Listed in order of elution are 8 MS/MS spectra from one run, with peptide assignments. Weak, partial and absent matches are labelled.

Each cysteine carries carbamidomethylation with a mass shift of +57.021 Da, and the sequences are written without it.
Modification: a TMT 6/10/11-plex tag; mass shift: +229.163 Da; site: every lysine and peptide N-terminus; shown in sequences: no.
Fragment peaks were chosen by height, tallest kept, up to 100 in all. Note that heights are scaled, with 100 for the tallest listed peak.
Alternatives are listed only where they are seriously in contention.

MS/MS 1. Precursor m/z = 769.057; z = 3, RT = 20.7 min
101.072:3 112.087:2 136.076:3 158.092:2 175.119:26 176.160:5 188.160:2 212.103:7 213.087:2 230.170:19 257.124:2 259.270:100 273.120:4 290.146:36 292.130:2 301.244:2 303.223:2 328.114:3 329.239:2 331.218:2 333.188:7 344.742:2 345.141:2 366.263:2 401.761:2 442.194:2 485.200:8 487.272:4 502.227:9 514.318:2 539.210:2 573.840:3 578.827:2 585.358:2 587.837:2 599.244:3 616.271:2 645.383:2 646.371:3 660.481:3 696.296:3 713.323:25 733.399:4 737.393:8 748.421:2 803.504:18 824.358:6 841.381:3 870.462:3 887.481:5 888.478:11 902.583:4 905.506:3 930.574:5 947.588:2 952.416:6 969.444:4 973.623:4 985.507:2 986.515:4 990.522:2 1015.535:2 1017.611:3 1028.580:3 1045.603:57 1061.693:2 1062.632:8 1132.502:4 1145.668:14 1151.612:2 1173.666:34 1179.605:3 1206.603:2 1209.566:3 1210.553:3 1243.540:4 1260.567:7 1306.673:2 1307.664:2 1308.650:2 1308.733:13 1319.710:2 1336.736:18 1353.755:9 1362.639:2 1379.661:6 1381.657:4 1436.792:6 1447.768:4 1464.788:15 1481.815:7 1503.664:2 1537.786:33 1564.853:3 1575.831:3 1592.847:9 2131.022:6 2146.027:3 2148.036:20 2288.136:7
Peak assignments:
- 101.072: imm Q
- 112.087: imm R-NH3
- 136.076: imm Y
- 158.092: y1-NH3+
- 175.119: y1+
- 212.103: int. PN
- 213.087: int. PD
- 230.170: intact tag
- 257.124: int. QQ
- 273.120: y2-NH3+
- 290.146: y2+
- 292.130: int. QY
- 303.223: a1+
- 328.114: int. PDD
- 331.218: b1+
- 344.742: b2++
- 401.761: b3++
- 485.200: y4-NH3+
- 502.227: y4+
- 539.210: int. PNPDD
- 578.827: b6-NH3++
- 599.244: y5-NH3+
- 616.271: y5+
- 660.481: a2+
- 696.296: y6-NH3+
- 713.323: y6+
- 824.358: y7-NH3+
- 841.381: y7+
- 902.583: a4+
- 930.574: b4+
- 952.416: y8-NH3+
- 969.444: y8+
- 1017.611: a5+
- 1028.580: b5-NH3+
- 1045.603: b5+
- 1132.502: y9+
- 1145.668: a6+
- 1173.666: b6+
- 1243.540: y10-NH3+
- 1260.567: y10+
- 1308.733: a7+
- 1319.710: b7-NH3+
- 1336.736: b7+
- 1436.792: a8+
- 1447.768: b8-NH3+
- 1464.788: b8+
- 1503.664: y12+
- 1564.853: a9+
- 1575.831: b9-NH3+
- 1592.847: b9+
Assignment: TKNQN[+0.9840]QYQQPNPDDR
ID confidence: 95%

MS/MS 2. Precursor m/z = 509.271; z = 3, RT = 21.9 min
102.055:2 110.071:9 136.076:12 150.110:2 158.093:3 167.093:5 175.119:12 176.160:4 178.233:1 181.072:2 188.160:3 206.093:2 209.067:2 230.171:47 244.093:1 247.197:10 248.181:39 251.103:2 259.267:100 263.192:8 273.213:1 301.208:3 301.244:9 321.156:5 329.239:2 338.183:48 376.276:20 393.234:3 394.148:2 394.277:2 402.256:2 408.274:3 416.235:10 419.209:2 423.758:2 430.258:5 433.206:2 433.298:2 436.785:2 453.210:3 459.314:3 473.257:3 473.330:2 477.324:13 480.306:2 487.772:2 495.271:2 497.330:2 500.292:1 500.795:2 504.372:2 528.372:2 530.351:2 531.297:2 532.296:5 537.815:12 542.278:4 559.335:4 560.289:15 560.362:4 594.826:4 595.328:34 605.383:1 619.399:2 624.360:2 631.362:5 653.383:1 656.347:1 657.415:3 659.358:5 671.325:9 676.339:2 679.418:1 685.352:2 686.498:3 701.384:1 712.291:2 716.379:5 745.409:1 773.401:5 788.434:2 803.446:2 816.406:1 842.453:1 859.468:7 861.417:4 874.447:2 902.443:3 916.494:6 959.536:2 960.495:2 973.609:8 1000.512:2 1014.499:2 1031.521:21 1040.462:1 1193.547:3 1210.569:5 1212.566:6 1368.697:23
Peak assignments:
- 102.055: imm E
- 230.171: intact tag
- 273.213: a1+
- 301.208: b1+
- 376.276: y1+
- 416.235: b2+
- 459.314: y2-H2O+
- 473.257: b3+
- 477.324: y2+
- 532.296: a4+
- 542.278: b4-H2O+
- 560.289: b4+
- 560.362: y3-CH4SO+
- 624.360: y3+
- 631.362: a5+
- 659.358: b5+
- 716.379: b6+
- 745.409: a7+
- 773.401: b7+
- 803.446: y6-CH4SO+
- 874.447: a8+
- 902.443: b8+
Assignment: AN[+0.9840]GSVGGEM[+15.9949]TK
ID confidence: 90%

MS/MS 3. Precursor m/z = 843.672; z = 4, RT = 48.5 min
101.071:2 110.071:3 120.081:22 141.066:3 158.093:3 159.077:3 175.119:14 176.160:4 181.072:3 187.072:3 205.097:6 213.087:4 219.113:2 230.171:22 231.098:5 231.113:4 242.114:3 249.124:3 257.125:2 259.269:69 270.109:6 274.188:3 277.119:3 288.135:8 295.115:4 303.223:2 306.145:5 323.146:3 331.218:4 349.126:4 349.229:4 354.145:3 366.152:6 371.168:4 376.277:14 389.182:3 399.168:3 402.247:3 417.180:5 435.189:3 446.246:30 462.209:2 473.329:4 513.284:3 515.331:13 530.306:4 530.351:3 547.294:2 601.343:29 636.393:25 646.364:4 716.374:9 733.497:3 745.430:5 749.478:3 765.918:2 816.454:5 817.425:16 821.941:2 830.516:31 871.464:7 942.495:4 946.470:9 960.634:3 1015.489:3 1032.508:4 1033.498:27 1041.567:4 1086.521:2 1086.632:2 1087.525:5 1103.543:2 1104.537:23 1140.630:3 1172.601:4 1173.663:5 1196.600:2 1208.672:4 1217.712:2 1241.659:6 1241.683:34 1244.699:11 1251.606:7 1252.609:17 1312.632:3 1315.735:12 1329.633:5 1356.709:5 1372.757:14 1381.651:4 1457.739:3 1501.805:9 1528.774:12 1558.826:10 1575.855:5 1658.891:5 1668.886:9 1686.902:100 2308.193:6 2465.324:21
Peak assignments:
- 101.071: imm Q
- 120.081: imm F
- 141.066: int. SA-H2O
- 158.093: y1-NH3+
- 159.077: int. SA
- 175.119: y1+
- 187.072: int. GQ[+0.9840]
- 205.097: int. FG
- 213.087: int. TE-H2O
- 219.113: int. FA
- 230.171: intact tag
- 231.098: int. TE
- 249.124: int. EF-CO
- 257.125: int. QQ
- 274.188: y2+
- 277.119: int. EF
- 288.135: int. FGT-H2O
- 306.145: int. FGT
- 402.247: y3+
- 435.189: int. FGTE
- 513.284: y4-NH3+
- 530.306: y4+
- 601.343: y5+
- 716.374: y6+
- 817.425: y7+
- 830.516: b3+
- 946.470: y8+
- 1015.489: y9-H2O+
- 1033.498: y9+
- 1086.521: y10-H2O+
- 1086.632: b5+
- 1104.537: y10+
- 1173.663: b6+
- 1244.699: b7+
- 1251.606: y11+
- 1315.735: b8+
- 1372.757: b9+
- 1501.805: b10+
- 1558.826: b11+
- 1658.891: a12+
- 1668.886: b12-H2O+
- 1686.902: b12+
Assignment: KQN[+0.9840]QQSAAGQ[+0.9840]GQFGTEFASETDAQQVR
ID confidence: 80%
Runners-up: KQ[+0.9840]NQQSAAGQ[+0.9840]GQFGTEFASETDAQQVR (prob. 10%)
Same sequence; the site is what is uncertain.

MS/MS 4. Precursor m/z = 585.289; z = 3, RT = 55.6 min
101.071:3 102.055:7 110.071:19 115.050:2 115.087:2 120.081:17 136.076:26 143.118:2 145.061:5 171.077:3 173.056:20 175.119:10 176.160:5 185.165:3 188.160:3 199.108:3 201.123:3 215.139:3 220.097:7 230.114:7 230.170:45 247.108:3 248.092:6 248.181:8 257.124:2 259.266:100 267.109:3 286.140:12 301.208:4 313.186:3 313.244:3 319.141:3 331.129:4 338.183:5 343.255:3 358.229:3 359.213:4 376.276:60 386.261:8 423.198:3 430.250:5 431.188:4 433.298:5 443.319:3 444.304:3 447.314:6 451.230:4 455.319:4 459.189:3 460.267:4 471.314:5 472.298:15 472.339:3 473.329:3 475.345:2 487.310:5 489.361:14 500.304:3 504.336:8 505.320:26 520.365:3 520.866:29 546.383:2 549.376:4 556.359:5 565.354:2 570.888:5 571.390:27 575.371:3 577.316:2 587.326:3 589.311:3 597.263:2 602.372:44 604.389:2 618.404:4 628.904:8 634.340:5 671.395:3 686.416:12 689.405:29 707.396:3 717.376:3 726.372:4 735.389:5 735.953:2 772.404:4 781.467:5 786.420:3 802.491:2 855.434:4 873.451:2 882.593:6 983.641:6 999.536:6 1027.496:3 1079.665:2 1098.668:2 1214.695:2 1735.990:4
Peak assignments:
- 102.055: imm E
- 110.071: imm H
- 120.081: imm F
- 136.076: imm Y
- 175.119: y1+
- 230.170: intact tag
- 301.208: b1+
- 430.250: b2+
- 460.267: y3+
- 577.316: b3+
- 589.311: y4+
- 634.340: b4+
- 707.396: a5+
- 717.376: b5-H2O+
- 726.372: y5+
- 735.389: b5+
- 1027.496: b7+
Assignment: AEFGTYEHEWVR with an M+1 precursor
ID confidence: 90%

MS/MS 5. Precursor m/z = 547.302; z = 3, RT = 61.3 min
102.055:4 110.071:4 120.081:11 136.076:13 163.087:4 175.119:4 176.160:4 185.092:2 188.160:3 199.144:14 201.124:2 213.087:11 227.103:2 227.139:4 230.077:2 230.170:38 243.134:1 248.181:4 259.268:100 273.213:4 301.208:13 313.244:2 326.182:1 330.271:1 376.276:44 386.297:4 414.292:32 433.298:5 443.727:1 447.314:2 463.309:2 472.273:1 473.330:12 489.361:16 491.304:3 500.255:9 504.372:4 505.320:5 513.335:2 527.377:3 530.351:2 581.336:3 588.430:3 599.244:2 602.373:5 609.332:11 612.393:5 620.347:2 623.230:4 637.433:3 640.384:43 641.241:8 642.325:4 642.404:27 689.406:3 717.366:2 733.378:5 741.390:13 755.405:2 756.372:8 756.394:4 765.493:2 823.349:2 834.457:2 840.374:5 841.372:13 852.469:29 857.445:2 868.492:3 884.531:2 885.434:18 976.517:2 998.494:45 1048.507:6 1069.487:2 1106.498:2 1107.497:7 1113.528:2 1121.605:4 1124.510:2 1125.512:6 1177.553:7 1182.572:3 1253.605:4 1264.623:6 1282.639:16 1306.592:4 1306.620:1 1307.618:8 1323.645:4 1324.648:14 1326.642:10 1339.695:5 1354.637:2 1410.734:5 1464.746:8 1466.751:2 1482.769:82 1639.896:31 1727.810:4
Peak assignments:
- 102.055: imm E
- 230.170: intact tag
- 273.213: a1+
- 301.208: b1+
- 376.276: y1+
- 386.297: a2+
- 414.292: b2+
- 491.304: y2+
- 527.377: b3+
- 642.325: y3+
- 642.404: b4+
- 756.372: y4+
- 884.531: b6+
- 998.494: y6+
- 1113.528: y7+
- 1264.623: b9+
- 1339.695: y9+
- 1639.896: prec+
Assignment: ALIDIENEDK with a sodium ion in place of a proton (+21.982 Da); the site is not settled
ID confidence: 90%

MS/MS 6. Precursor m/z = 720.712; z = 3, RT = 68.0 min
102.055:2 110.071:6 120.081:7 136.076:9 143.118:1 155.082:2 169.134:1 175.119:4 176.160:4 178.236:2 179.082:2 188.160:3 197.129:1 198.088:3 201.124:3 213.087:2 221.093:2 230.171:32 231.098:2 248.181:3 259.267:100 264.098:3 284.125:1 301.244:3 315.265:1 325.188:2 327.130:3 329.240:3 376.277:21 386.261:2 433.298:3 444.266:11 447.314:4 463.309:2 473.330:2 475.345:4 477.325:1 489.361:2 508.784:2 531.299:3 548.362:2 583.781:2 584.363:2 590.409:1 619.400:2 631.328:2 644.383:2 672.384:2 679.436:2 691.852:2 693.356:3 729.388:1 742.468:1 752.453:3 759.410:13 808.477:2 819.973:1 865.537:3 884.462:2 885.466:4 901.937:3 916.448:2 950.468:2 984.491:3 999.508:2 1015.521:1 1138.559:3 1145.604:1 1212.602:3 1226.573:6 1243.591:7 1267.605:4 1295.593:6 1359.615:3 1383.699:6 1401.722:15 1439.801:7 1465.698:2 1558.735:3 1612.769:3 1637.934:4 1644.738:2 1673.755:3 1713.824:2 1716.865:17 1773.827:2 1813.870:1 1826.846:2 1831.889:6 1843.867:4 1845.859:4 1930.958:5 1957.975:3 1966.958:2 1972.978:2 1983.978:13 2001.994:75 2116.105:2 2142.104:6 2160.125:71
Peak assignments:
- 102.055: imm E
- 120.081: imm F
- 230.171: intact tag
- 301.244: a1+
- 329.240: b1+
- 376.277: y1+
- 444.266: b2+
- 447.314: y2+
- 531.299: b3+
- 548.362: y3+
- 644.383: b4+
- 752.453: y5+
- 759.410: b5+
- 865.537: y6+
- 916.448: y14++
- 1015.521: b7+
- 1145.604: y8+
- 1267.605: a9+
- 1295.593: b9+
- 1383.699: y10-H2O+
- 1401.722: y10+
- 1465.698: b11+
- 1612.769: b12+
- 1713.824: b13+
- 1716.865: y13+
- 1813.870: y14-H2O+
- 1831.889: y14+
- 2160.125: prec+
Assignment: VDSLDQQEELGFTAK plus a sodium ion in place of a proton (+21.982 Da), site not determined
ID confidence: 90%

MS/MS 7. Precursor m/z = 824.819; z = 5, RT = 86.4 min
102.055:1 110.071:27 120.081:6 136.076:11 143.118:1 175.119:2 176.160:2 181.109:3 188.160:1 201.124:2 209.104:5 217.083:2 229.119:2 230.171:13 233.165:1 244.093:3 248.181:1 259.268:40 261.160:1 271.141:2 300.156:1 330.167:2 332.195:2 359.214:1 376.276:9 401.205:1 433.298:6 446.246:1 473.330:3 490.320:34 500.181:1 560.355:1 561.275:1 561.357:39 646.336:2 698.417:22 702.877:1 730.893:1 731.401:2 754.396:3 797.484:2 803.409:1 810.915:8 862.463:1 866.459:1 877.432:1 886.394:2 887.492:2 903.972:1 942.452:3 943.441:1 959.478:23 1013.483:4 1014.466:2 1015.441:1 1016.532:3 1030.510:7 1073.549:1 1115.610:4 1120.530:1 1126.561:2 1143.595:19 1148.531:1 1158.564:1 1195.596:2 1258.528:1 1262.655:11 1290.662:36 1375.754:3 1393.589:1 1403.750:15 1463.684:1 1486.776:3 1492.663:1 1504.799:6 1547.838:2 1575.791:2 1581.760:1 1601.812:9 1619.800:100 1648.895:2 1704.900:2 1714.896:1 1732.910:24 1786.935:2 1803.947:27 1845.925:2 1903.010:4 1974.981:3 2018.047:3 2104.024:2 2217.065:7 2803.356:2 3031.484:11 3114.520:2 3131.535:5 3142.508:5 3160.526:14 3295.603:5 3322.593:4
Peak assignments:
- 102.055: imm E
- 110.071: imm H
- 120.081: imm F
- 136.076: imm Y
- 181.109: int. HA-CO
- 201.124: int. DL-CO
- 209.104: int. HA
- 217.083: int. TD
- 229.119: int. DL
- 230.171: intact tag
- 233.165: int. LF-CO
- 244.093: int. QD
- 261.160: int. LF
- 300.156: int. DAL
- 330.167: int. ITD
- 332.195: int. ALF
- 359.214: b1+
- 376.276: y1+
- 401.205: int. TDLA
- 433.298: y2+
- 446.246: b2+
- 490.320: y3+
- 561.357: y4+
- 698.417: y5+
- 797.484: y6+
- 942.452: b6-NH3+
- 959.478: b6+
- 1013.483: b7-NH3+
- 1030.510: b7+
- 1073.549: b17++
- 1115.610: a8+
- 1126.561: b8-NH3+
- 1143.595: b8+
- 1290.662: b9+
- 1375.754: a10+
- 1403.750: b10+
- 1486.776: b11-H2O+
- 1504.799: b11+
- 1601.812: b12-H2O+
- 1714.896: b13-H2O+
- 1732.910: b13+
- 1786.935: b14-NH3+
- 1803.947: b14+
- 1845.925: y14+
- 1903.010: b15+
- 1974.981: y15+
- 2104.024: y16+
- 2803.356: b22+
- 3031.484: b24+
- 3142.508: b25-H2O+
- 3160.526: b25+
Assignment: ESNRQDALFITDLAVNEENEERLN[+0.9840]EYVHAGGK
ID confidence: 55%
Runners-up: ESNRQDALFITDLAVNEEN[+0.9840]EERLNEYVHAGGK (prob. 35%)
Same sequence; the site is what is uncertain.

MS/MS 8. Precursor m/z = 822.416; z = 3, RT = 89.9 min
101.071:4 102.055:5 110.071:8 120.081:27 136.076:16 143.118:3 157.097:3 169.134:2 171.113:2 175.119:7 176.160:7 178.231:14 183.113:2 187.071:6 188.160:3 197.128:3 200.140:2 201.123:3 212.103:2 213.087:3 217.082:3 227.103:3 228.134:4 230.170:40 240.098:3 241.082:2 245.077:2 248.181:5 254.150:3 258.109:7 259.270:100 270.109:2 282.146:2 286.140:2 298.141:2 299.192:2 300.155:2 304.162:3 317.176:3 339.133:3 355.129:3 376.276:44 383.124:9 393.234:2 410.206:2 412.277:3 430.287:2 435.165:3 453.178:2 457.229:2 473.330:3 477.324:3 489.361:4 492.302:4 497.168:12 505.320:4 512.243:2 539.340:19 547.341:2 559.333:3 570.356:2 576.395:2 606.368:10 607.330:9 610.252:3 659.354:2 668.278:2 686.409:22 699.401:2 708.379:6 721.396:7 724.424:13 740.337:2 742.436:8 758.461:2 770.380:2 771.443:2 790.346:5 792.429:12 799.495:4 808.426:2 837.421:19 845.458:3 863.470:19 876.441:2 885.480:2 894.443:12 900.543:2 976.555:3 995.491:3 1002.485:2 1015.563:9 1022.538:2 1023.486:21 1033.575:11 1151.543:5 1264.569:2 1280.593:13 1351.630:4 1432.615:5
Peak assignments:
- 101.071: imm Q
- 102.055: imm E
- 120.081: imm F
- 136.076: imm Y
- 230.170: intact tag
- 282.146: int. EAV-H2O
- 286.140: int. AVD
- 300.155: int. EAV
- 376.276: y1+
- 393.234: b1+
- 492.302: b2+
- 539.340: y2+
- 607.330: b3+
- 686.409: y3+
- 708.379: b4+
- 799.495: y4+
- 837.421: b5+
- 894.443: b6+
- 900.543: y5+
- 995.491: a7+
- 1015.563: y6+
- 1023.486: b7+
- 1151.543: b8+
- 1280.593: b9+
- 1351.630: b10+
Assignment: YVN[+0.9840]TEGEQEAVDTLFYK
ID confidence: 99%

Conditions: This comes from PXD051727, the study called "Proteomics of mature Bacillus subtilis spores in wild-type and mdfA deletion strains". The analysed material came from Bacillus subtilis PY79. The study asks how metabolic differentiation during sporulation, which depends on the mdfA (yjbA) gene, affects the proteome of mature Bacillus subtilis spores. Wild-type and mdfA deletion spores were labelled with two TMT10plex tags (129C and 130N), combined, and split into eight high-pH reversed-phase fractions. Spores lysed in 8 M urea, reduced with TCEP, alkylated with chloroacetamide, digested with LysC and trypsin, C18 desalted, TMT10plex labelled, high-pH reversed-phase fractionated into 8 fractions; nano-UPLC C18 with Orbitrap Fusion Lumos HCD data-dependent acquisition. Experimental condition: strain: PY79; material: mature spores; extract: high pH reversed-phase peptide fraction; fraction: 2. The proteins underwent trypsin digestion.